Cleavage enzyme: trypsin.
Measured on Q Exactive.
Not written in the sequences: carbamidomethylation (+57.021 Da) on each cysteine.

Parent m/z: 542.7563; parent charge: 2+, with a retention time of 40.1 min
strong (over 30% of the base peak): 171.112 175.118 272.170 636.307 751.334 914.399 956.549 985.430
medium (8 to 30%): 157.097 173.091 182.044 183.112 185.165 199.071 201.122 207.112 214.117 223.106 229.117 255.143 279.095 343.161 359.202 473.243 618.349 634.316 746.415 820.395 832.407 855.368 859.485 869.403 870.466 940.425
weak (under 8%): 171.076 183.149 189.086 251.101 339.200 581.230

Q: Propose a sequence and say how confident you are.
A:
1. VAYDYNSPR (99%)

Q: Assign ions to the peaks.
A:
ion	m/z
b2	171.112
y1	175.118
internal YD-CO	251.101
y2-NH3	255.143
y2	272.170
internal YD	279.095
y3	359.202
y4	473.243
y5	636.307
y6	751.334
y7	914.399
y8	985.430

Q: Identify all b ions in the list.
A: b2.

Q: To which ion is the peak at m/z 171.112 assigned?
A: What appears at m/z 171.112 is b2, namely the first 2 residues (VA), charge 1+.

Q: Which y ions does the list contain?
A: y1, y2, y3, y4, y5, y6, y7 and y8.